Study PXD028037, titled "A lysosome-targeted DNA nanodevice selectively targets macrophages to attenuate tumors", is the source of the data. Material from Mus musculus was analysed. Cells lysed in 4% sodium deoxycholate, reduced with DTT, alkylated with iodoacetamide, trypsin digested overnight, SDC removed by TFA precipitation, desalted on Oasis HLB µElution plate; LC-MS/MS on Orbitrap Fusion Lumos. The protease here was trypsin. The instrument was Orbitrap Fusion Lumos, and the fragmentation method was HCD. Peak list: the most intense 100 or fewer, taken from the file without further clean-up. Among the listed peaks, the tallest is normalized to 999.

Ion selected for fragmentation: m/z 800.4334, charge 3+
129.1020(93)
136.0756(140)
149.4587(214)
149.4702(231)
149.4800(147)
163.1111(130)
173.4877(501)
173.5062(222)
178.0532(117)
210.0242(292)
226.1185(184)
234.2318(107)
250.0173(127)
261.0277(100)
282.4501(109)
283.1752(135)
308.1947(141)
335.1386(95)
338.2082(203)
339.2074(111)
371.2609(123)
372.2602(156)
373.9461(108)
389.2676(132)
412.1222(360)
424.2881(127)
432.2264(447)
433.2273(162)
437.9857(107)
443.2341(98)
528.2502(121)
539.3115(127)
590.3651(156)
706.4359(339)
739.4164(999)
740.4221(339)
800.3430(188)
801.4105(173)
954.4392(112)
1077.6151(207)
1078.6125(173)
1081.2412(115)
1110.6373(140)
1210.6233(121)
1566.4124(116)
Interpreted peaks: 739.4164 -> y_7, 432.2264 -> y_4, 740.4221 -> y_7 M+1, 1077.6151 -> b_11, 338.2082 -> b_3, 226.1185 -> internal PGA, 1078.6125 -> b_11 M+1, 433.2273 -> y_4 M+1, 590.3651 -> internal PPLPGK, 308.1947 -> internal LPP, 283.1752 -> internal PGK, 539.3115 -> y_11^2
Match: [Gln->pyro-Glu]-QILLGPNTGLSGGMPGALPPLPGKM
ID confidence: 0.60